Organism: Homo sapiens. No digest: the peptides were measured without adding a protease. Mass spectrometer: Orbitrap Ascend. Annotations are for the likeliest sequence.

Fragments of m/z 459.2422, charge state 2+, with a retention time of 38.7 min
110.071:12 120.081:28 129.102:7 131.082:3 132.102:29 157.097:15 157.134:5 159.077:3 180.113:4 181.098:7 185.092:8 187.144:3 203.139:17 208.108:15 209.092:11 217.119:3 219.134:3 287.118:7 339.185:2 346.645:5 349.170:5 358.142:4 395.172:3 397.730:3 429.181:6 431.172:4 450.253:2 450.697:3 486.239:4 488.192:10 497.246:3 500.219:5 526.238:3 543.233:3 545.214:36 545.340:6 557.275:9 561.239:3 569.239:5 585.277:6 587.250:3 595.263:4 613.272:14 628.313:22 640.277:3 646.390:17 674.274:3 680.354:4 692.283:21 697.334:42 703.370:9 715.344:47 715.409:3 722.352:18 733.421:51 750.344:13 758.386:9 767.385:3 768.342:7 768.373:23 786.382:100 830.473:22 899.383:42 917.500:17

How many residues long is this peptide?
9 residues in total.

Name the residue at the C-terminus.
It is leucine or isoleucine (L/I).

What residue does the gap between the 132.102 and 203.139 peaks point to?
They sit 71.037 apart, and that matches alanine (A) (residue mass 71.037).

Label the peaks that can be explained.
132.102: y1 | 203.139: y2 | 339.185: b3-18 | 349.170: b7-18^2 | 358.142: internal-PME | 429.181: internal-PMEA | 486.239: b4 | 500.219: internal-PMEAA | 557.275: b5 | 587.250: internal-PMEAAS | 628.313: b6 | 697.334: b7-18 | 715.344: b7 | 758.386: a8 | 768.373: b8-18 | 786.382: b8

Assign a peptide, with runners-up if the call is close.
{"KPMEAASAI": "very high"}
Probable co-eluting peptide: QPFGGGSHM [z=2] - 287.118: y2 | 431.172: y4 | 488.192: y5 | 545.214: y6 | 692.283: y7 | 768.342: b8